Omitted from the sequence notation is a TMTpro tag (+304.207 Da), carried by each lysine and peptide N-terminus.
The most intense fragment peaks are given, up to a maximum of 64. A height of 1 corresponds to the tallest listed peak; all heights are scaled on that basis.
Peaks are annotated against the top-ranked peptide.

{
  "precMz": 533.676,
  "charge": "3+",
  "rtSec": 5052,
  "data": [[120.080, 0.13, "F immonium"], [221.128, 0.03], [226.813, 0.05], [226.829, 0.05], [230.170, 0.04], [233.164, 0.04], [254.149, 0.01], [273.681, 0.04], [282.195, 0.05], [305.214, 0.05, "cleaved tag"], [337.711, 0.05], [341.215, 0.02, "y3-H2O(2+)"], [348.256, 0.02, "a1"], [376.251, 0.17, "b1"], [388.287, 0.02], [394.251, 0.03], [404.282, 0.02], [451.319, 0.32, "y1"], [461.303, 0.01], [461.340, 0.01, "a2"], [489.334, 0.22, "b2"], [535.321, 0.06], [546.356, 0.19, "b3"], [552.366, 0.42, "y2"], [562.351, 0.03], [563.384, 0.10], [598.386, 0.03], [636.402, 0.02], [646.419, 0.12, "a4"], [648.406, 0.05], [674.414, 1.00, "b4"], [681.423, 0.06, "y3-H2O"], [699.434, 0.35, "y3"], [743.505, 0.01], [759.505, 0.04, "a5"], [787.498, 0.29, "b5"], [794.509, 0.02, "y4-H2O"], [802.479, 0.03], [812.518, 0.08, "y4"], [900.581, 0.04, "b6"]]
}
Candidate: ALGQILFTK - 0.99
PTMs: only the fixed ones
Chemical formula: C63[13C]14H129N13[15N]4O18
Share of listed intensity explained: 82%
From protein: NADH-quinone oxidoreductase subunit J (nuoJ, Q6MGN4)
Protein's organism: Bdellovibrio bacteriovorus
Neutral mass: 1598.006 Da

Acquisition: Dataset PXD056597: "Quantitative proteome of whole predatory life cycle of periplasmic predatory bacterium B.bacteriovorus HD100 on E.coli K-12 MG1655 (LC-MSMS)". In terms of species, the sample is from Bdellovibrio bacteriovorus HD100. Recorded for this sample: strain: HD100 and K-12 MG1655; material: cell pellet; genotype: wild type; medium: Ca/HEPES buffer. Peptides were generated by digestion with trypsin. Mass spectrometer: Orbitrap Fusion Lumos.